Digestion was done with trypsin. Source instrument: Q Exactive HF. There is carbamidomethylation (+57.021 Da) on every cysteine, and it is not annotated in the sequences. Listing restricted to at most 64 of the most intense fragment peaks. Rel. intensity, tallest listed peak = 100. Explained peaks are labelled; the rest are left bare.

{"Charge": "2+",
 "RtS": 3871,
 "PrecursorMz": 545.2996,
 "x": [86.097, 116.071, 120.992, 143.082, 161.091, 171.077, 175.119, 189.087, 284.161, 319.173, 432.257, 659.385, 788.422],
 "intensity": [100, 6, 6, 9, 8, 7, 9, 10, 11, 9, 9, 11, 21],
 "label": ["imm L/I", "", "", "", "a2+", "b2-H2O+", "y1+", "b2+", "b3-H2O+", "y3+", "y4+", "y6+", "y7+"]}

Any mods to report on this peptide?
No, there is none to report.

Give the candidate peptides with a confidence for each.
STIEQVLGSR
Probability: 99%

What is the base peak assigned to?
m/z 86.097: imm L/I, the immonium ion of leucine or isoleucine.

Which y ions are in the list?
y1, y3, y4, y6 and y7.

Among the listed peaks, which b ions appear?
b2.